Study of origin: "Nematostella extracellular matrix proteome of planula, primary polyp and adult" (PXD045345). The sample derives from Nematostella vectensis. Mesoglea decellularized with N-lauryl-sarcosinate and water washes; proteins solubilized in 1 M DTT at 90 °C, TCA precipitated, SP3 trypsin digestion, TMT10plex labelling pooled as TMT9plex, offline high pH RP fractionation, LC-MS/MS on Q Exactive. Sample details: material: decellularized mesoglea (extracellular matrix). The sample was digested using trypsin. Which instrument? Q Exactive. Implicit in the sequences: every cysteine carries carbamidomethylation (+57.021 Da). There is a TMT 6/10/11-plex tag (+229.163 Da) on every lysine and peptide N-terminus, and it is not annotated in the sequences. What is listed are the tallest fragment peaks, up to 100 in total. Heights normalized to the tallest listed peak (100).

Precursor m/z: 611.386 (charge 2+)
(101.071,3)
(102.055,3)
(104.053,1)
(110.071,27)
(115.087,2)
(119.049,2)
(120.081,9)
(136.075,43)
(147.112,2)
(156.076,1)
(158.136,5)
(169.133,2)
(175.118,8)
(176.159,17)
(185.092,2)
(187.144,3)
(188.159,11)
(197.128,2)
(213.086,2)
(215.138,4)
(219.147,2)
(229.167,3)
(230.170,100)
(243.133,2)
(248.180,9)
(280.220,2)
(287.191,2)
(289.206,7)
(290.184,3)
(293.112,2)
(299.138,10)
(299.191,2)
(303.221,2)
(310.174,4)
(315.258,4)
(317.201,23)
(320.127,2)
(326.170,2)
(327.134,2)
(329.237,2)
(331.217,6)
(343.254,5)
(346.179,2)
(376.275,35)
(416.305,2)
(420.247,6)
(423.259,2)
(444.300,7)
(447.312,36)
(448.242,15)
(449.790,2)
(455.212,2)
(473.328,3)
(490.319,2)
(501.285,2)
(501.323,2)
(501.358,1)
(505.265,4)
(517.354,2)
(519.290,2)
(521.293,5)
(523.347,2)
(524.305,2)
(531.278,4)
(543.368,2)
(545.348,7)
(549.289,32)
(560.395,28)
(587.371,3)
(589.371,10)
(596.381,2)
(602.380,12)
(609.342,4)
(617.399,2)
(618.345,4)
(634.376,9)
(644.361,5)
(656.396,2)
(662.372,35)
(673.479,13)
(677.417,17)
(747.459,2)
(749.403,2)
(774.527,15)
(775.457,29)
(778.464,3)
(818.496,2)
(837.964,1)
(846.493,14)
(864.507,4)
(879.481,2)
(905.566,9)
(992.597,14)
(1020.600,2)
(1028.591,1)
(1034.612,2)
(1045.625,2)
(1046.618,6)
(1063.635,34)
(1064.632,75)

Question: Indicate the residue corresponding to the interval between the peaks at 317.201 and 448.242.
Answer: With a residue mass of 131.040, methionine (M) matches the gap of 131.041.

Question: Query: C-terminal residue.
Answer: Lysine, written K.

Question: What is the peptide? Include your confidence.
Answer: SMTIIAK
Estimated probability: 0.99
Competing matches: none close

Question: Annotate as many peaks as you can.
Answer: Imm-M at 104.053, whole tag at 230.170, a(1) at 289.206, b(1) at 317.201, int MTI at 346.179, y(1) at 376.275, a(2) at 420.247, y(2) at 447.312, b(2) at 448.242, a(3) at 521.293, b(3)-H2O at 531.278, y(3)-NH3 at 543.368, b(3) at 549.289, y(3) at 560.395, precursor-H2O^2+ at 602.380, a(4) at 634.376, b(4)-H2O at 644.361, b(4) at 662.372, y(4) at 673.479, a(5) at 747.459, y(5) at 774.527, b(5) at 775.457, a(6) at 818.496, b(6) at 846.493, y(6) at 905.566

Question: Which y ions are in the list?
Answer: y1, y2, y3, y4, y5 and y6.